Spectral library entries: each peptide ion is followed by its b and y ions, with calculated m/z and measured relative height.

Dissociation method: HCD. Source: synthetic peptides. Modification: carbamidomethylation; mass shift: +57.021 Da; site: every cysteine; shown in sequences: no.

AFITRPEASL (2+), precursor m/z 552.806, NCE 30
132.102,50 (y(1)) / 219.113,39 (b(2)) / 219.134,36 (y(2)) / 332.197,5 (b(3)) / 443.743,10 (b(8)++) /
516.266,9 (y(5)) / 517.287,6 (y(9)++) / 589.346,11 (b(5)) / 672.367,10 (y(6)) / 773.415,78 (y(7)) /
815.441,15 (b(7)) / 886.499,100 (y(8)) / 973.510,14 (b(9))

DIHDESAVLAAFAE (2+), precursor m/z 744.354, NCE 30
148.060,19 (y(1)) / 219.098,39 (y(2)) / 229.118,2 (b(2)) / 366.166,20 (y(3)) / 384.662,2 (b(7)++) /
434.196,19 (b(8)++) / 437.203,5 (y(4)) / 481.204,4 (b(4)) / 490.738,82 (b(9)++) / 508.240,3 (y(5)) /
526.256,100 (b(10)++) / 610.247,8 (b(5)) / 621.324,2 (y(6)) / 697.279,8 (b(6)) / 768.316,32 (b(7)) /
867.384,92 (b(8)) / 980.468,44 (b(9)) / 1051.505,40 (b(10)) / 1122.531,42 (y(11)) / 1269.611,3 (b(12))

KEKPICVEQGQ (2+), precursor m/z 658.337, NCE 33
147.076,100 (y(1)) / 204.098,71 (y(2)) / 258.145,28 (b(2)) / 332.156,40 (y(3)) / 378.707,6 (b(6)++) /
386.240,82 (b(3)) / 428.241,11 (b(7)++) / 461.199,17 (y(4)) / 483.293,4 (b(4)) / 492.763,22 (b(8)++) /
556.792,45 (b(9)++) / 560.267,8 (y(5)) / 585.303,39 (b(10)++) / 596.377,56 (b(5)) / 720.298,12 (y(6)) /
756.407,25 (b(6)) / 855.476,65 (b(7)) / 930.435,29 (y(8)) / 984.518,62 (b(8)) / 1058.530,12 (y(9)) /
1112.577,39 (b(9)) / 1169.598,27 (b(10)) / 1187.573,11 (y(10))

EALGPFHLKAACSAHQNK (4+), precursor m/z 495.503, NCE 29
147.113,3 (y(1)) / 201.087,5 (b(2)) / 261.156,2 (y(2)) / 263.640,1 (y(4)++) / 372.186,1 (y(10)+++) /
389.214,2 (y(3)) / 422.690,2 (y(7)++) / 455.567,6 (y(12)+++) / 458.209,1 (y(8)++) / 493.727,4 (y(9)++) /
504.589,6 (y(13)+++) / 526.273,4 (y(4)) / 530.933,1 (b(15)+++) / 536.940,38 (y(14)+++) / 555.947,100 (y(15)+++) /
557.775,4 (y(10)++) / 593.642,21 (y(16)+++) / 597.310,2 (y(5)) / 614.317,6 (y(11)++) / 615.314,2 (b(6)) /
617.321,3 (y(17)+++) / 682.846,9 (y(12)++) / 684.342,4 (y(6)) / 756.380,4 (y(13)++) / 804.907,1 (y(14)++) /
833.418,2 (y(15)++) / 844.373,2 (y(7)) / 986.447,1 (y(9))

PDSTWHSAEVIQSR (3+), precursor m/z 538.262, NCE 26
175.119,2 (y(1)) / 213.087,27 (b(2)) / 252.150,4 (y(4)++) / 262.151,6 (y(2)) / 300.119,5 (b(3)) /
301.685,1 (y(5)++) / 362.656,29 (b(6)++) / 390.210,19 (y(3)) / 401.167,2 (b(4)) / 406.172,27 (b(7)++) /
441.691,10 (b(8)++) / 445.241,1 (y(8)++) / 503.294,33 (y(4)) / 506.212,31 (b(9)++) / 513.770,22 (y(9)++) /
555.746,12 (b(10)++) / 587.246,4 (b(5)) / 602.362,23 (y(5)) / 606.810,11 (y(10)++) / 612.288,2 (b(11)++) /
657.333,10 (y(11)++) / 676.318,2 (b(12)++) / 700.849,73 (y(12)++) / 724.305,4 (b(6)) / 731.405,25 (y(6)) /
758.363,100 (y(13)++) / 802.442,24 (y(7)) / 889.474,35 (y(8)) / 1011.417,6 (b(9)) / 1026.533,4 (y(9)) /
1110.485,4 (b(10))

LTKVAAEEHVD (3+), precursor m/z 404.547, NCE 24
134.045,10 (y(1)) / 215.139,6 (b(2)) / 233.113,7 (y(2)) / 257.173,3 (b(5)++) / 292.692,2 (b(6)++) /
350.151,3 (y(6)++) / 370.172,10 (y(3)) / 442.302,3 (b(4)) / 490.264,12 (b(9)++) / 499.251,24 (y(9)++) /
513.340,6 (b(5)) / 549.775,100 (y(10)++) / 584.377,3 (b(6)) / 628.257,16 (y(5)) / 699.294,13 (y(6)) /
770.332,25 (y(7)) / 842.462,2 (b(8)) / 869.400,33 (y(8))

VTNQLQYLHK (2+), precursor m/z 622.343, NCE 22
147.113,24 (y(1)) / 201.123,26 (b(2)) / 284.172,27 (y(2)) / 315.166,8 (b(3)) / 397.256,10 (y(3)) /
443.225,16 (b(4)) / 522.285,100 (y(8)++) / 556.309,15 (b(5)) / 560.319,30 (y(4)) / 572.809,72 (y(9)++) /
684.367,14 (b(6)) / 688.378,33 (y(5)) / 801.462,40 (y(6)) / 847.431,5 (b(7)) / 929.520,14 (y(7)) /
960.515,7 (b(8)) / 1043.563,37 (y(8)) / 1097.574,20 (b(9))

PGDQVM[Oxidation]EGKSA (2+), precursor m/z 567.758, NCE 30
155.081,40 (b(2)) / 177.087,57 (y(2)) / 270.108,58 (b(3)) / 362.203,30 (y(4)) / 398.167,53 (b(4)) /
491.246,38 (y(5)) / 497.235,65 (b(5)) / 523.235,100 (b(10)++) / 638.281,36 (y(6)) / 644.271,34 (b(6)) /
737.350,27 (y(7)) / 830.335,30 (b(8)) / 958.430,36 (b(9)) / 1037.457,64 (y(10))

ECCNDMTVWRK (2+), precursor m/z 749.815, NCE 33
147.113,15 (y(1)) / 290.081,43 (b(2)) / 303.214,56 (y(2)) / 410.729,5 (y(6)++) / 450.111,6 (b(3)) /
468.242,4 (y(7)++) / 489.293,90 (y(3)) / 588.362,57 (y(4)) / 605.279,34 (y(9)++) / 679.181,5 (b(5)) /
685.294,49 (y(10)++) / 689.409,92 (y(5)) / 820.450,93 (y(6)) / 935.477,68 (y(7)) / 1049.520,71 (y(8)) /
1209.550,100 (y(9)) / 1352.518,6 (b(10))

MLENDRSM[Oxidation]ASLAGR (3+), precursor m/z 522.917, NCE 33
175.119,4 (y(1)) / 232.140,2 (y(2)) / 245.132,16 (b(2)) / 303.178,5 (y(3)) / 374.174,2 (b(3)) /
416.262,4 (y(4)) / 482.753,9 (y(9)++) / 503.294,5 (y(5)) / 540.267,6 (y(10)++) / 574.331,5 (y(6)) /
597.288,31 (y(11)++) / 661.810,100 (y(12)++) / 718.352,42 (y(13)++) / 808.398,1 (y(8))

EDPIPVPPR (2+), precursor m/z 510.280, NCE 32
175.119,3 (y(1)) / 245.077,9 (b(2)) / 283.176,11 (y(5)++) / 342.130,11 (b(3)) / 369.224,19 (y(3)) /
455.214,2 (b(4)) / 468.293,2 (y(4)) / 565.346,100 (y(5)) / 678.430,2 (y(6)) / 775.482,7 (y(7))